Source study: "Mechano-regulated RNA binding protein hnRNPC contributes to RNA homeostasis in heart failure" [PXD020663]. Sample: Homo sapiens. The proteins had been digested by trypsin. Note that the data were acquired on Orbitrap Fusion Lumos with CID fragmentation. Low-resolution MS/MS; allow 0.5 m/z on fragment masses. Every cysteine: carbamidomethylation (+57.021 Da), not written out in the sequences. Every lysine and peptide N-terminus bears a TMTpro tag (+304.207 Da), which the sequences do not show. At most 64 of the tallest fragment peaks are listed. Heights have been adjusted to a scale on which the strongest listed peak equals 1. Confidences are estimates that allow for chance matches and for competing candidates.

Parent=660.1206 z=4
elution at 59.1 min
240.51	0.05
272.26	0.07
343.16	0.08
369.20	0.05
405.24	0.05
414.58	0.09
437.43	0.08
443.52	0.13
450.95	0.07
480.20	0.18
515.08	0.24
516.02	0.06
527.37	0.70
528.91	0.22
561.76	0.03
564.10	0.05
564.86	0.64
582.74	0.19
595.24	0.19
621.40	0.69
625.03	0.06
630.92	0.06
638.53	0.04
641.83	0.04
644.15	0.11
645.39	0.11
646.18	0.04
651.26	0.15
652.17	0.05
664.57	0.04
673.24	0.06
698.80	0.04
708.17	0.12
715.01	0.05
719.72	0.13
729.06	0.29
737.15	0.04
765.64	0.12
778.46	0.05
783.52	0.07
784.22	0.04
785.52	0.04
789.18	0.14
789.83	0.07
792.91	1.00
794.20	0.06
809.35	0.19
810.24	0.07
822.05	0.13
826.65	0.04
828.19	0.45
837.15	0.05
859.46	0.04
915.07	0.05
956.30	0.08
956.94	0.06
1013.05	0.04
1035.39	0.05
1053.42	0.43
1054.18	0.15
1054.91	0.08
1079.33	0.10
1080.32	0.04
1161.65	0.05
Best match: KYEVLSQQPFTLDHAPR
How sure: 0.99
PTMs: only the fixed ones
Formula: C108[13C]14H191N27[15N]4O33
Calculated monoisotopic mass: 2636.4572 Da
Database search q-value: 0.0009
Neutral mass: 2636.453 Da
Peak labels: {"b8^2": 792.91, "y9^2": 527.37, "b5^2": 621.40, "b4^2": 564.86, "y9": 1053.42, "b7^2": 729.06, "y7": 809.35, "y10-NH3^2 or y10-H2O^2": 582.74, "y5": 595.24, "y4": 480.20, "b16^3": 822.05, "y6": 708.17, "b13^2": 1079.33, "y3": 343.16, "y7 M+1": 810.24, "b1^2": 369.20, "b10^2": 915.07, "y7^2": 405.24, "b12-H2O^2": 1013.05, "y12^2": 698.80}